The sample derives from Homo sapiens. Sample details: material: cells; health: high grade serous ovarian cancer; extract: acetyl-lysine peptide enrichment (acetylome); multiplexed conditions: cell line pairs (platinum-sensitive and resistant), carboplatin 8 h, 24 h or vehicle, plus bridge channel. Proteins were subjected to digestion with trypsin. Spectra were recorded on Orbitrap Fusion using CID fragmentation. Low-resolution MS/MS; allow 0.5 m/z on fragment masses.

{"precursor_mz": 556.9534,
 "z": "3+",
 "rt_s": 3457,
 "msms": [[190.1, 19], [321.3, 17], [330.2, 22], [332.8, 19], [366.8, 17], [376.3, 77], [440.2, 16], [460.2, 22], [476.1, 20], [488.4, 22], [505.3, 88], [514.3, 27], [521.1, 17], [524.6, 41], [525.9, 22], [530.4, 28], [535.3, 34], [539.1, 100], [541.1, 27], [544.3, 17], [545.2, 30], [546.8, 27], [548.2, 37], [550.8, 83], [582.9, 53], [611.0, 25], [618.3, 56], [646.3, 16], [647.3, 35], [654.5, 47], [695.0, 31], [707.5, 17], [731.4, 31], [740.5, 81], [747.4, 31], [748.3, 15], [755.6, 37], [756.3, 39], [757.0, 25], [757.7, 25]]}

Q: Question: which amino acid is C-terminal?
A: Lysine, K.

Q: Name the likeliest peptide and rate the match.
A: [Acetyl]-M[Oxidation]QSNK[Acetyl]TFNLEK[TMT6plex]
Match confidence: confident
Alternative assignments: none found

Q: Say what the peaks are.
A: b1+ = 190.1 | y4++ = 366.8 | y1+ = 376.3 | y5++ = 440.2 | b7-H2O++ = 460.2 | y2+ = 505.3 | b9++ = 582.9 | y3+ = 618.3 | b10++ = 647.3 | y10++ = 740.5

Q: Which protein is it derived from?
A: Non-POU domain-containing octamer-binding protein (NONO, Q15233), residues 1 to 11.

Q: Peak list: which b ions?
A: b1, b9 and b10.